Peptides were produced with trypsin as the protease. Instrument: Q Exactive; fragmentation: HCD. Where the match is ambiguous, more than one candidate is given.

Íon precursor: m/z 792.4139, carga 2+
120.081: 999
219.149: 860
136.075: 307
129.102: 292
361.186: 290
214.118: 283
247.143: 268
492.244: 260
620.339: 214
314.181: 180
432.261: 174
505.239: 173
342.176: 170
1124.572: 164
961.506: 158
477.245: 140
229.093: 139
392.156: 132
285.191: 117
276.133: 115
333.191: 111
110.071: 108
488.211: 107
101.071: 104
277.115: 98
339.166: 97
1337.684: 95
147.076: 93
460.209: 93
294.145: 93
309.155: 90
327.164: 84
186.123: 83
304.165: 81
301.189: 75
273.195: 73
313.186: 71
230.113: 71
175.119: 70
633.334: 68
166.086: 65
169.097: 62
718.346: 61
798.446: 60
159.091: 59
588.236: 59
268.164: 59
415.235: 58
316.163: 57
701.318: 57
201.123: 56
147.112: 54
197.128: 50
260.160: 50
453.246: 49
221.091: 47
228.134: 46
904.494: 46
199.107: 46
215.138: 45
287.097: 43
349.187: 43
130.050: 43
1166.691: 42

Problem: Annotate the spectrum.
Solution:
y1 +F	166.09
y2 +Q	294.15
y4 +PT	492.24
y5 +K	620.34
y8 +GNI	904.49
y9 +G	961.51
y10 +Y	1124.57
y13 +GGV	1337.68
b2 +FV	247.14
b3 +G	304.17
b4 +G	361.19
y2-H2O	276.13
y2-NH3	277.12
y7-H2O++	415.24
a2	219.15
a4	333.19
internal PT	199.11
internal VGG	214.12
internal YG	221.09
internal NI	228.13
internal GGN	229.09
internal TQ	230.11
internal PTQ-H2O	309.16
internal VGGV	313.19
internal PTQ	327.16
internal GGNI	342.18
internal YGGN	392.16
imm. Q	101.07
imm. F	120.08
imm. Y	136.08

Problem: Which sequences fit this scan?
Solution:
1) FVGGVYGGNIKPTQF, 99%

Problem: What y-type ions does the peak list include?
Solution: y1, y2, y4, y5, y8, y9, y10 and y13.

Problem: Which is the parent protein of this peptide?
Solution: Pre-mRNA-splicing factor 38 (Prp38, Q7JVL3), residues 56 to 70.

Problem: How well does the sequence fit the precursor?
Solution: The m/z should be 792.4145 in theory, so the error is -0.7 ppm.

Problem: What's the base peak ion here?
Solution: That peak, m/z 120.081, is imm. F: the immonium ion of phenylalanine.